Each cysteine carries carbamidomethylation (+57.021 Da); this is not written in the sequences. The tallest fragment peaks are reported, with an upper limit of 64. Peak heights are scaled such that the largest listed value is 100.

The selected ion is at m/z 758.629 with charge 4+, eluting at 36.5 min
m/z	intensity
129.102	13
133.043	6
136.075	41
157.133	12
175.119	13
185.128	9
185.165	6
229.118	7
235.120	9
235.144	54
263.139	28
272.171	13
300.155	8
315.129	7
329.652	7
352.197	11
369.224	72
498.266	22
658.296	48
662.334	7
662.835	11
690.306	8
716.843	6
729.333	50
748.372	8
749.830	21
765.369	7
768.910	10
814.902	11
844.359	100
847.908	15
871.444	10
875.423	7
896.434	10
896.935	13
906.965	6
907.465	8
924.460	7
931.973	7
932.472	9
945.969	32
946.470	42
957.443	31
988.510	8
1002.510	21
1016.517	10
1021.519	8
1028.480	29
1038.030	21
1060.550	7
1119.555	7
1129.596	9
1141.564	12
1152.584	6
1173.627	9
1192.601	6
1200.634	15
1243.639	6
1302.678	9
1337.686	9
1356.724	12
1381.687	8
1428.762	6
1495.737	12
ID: VYAENAAGVGKPSHPSEPVLAIDACEPPR
Match probability: 99%
Calculated monoisotopic mass: 3030.4869 Da; Share of listed intensity explained: 74%; Cleavages seen: 16 of 28; From protein: Titin (TTN, Q8WZ42); Position in protein: 27671-27699; Neutral mass: 3030.487 Da
Fragment annotation: 175.119 -> y1 +R; 272.171 -> y2 +P; 369.224 -> y3 +P; 498.266 -> y4 +E; 658.296 -> y5 +C; 329.652 -> y5++; 729.333 -> y6 +A; 844.359 -> y7 +D; 957.443 -> y8 +I; 1028.480 -> y9 +A; 1141.564 -> y10 +L; 1337.686 -> y12 +PV; 1192.601 -> y23++; 263.139 -> b2 +VY; 875.423 -> b9; 1381.687 -> b14; 847.908 -> b17++ +PSE; 896.434 -> b18++ +P; 945.969 -> b19++ +V; 1002.510 -> b20++ +L; 1038.030 -> b21++ +A; 352.197 -> y3-NH3; 235.144 -> a2; 157.133 -> int. LA-CO; 185.128 -> int. LA; 229.118 -> int. ID; 235.120 -> int. HP; 300.155 -> int. AID; 315.129 -> int. AEN; 133.043 -> imm C(cam); 136.075 -> imm Y; 896.935 -> b18++ isotope; 946.470 -> b19++ isotope

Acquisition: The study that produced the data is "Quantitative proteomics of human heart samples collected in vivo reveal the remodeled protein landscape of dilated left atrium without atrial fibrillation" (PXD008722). Taxon: Homo sapiens. Experimental condition: material: right atrium biopsy; clinical group: mitral valve regurgitation; fraction: 8. Enzyme: trypsin. Peptides were fragmented with HCD and the spectra were recorded on Q Exactive.